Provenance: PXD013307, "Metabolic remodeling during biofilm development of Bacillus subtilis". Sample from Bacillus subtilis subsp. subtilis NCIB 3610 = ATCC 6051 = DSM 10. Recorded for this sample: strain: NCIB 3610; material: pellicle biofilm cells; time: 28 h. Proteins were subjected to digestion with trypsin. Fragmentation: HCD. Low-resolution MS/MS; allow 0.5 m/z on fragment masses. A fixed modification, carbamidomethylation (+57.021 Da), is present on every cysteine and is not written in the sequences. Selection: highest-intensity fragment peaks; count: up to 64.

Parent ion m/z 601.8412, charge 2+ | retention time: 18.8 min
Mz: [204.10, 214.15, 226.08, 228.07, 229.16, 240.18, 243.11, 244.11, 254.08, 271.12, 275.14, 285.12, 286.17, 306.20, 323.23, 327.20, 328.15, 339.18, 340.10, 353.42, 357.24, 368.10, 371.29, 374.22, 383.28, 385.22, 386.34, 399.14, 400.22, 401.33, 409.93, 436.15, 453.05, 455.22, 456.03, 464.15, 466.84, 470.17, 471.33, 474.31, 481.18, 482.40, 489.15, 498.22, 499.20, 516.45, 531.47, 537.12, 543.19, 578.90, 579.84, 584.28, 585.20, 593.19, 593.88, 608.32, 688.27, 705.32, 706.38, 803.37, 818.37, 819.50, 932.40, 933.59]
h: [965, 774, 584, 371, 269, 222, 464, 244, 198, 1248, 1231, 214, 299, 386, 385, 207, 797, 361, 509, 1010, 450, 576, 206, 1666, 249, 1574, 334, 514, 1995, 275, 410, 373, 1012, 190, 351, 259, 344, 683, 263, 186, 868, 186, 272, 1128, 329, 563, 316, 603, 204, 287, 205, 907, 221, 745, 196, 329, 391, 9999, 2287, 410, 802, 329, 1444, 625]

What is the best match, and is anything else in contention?
- GNVNIPAHPKR (confidence 99%)

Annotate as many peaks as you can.
705.32 y6
706.38 y6 M+1
400.22 y3
385.22 b4
932.40 y8
271.12 b3
498.22 b5
353.42 y6^2
481.18 b5-NH3
818.37 y7
933.59 y8 M+1
537.12 y4
368.10 b4-NH3
243.11 a3
357.24 a4
803.37 b8
386.34 b4 M+1
499.20 b5 M+1
819.50 y7 M+1
608.32 y5
286.17 y2-NH3
401.33 y3 M+1
285.12 y2-H2O
254.08 b3-NH3

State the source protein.
Iron(3+)-hydroxamate-binding protein YxeB (yxeB, P54941), residues 48 to 58.